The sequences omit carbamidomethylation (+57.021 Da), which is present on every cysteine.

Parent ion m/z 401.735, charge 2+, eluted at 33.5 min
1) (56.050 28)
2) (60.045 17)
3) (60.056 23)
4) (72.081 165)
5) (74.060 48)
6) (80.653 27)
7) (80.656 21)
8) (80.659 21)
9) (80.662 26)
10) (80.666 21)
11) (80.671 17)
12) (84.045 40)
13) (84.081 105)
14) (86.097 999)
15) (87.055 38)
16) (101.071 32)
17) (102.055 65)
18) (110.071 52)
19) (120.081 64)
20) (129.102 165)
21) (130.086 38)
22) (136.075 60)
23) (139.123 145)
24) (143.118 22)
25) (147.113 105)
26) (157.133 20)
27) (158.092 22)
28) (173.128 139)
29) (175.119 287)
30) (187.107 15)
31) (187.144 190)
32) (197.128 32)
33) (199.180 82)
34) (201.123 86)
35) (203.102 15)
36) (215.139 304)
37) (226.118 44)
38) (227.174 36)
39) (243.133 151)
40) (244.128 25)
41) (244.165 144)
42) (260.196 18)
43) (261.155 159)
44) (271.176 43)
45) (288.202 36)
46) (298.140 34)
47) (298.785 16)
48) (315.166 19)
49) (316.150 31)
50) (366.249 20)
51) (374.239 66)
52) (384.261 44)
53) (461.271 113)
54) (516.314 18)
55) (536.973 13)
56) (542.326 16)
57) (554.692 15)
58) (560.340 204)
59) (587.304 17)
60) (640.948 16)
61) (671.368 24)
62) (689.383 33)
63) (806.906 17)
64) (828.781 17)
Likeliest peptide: LEVSLNK (very strong)
Modifications: none; Formula: C35H63N9O12; Monoisotopic mass: 801.4596 Da; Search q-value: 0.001; Residues the ladder does not order: none
Annotation: 147.113 -> y(1) +K, 261.155 -> y(2) +N, 374.239 -> y(3) +L, 461.271 -> y(4) +S, 560.340 -> y(5) +V, 689.383 -> y(6) +E, 243.133 -> b(2) +LE, 129.102 -> y(1)-H2O, 130.086 -> y(1)-NH3, 244.128 -> y(2)-NH3, 671.368 -> y(6)-H2O, 215.139 -> a(2), 173.128 -> internal SL-CO, 187.107 -> internal VS, 201.123 -> internal SL, 298.140 -> internal EVS-H2O, 315.166 -> internal SLN, 316.150 -> internal EVS, 60.045 -> Imm-S, 72.081 -> Imm-V, 84.045 -> Imm-E-H2O, 84.081 -> Imm-K-NH3, 86.097 -> Imm-L/I, 87.055 -> Imm-N, 102.055 -> Imm-E

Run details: The biological material was derived from Schistosoma mansoni. The protease here was trypsin. The measurements were made on Q Exactive HF.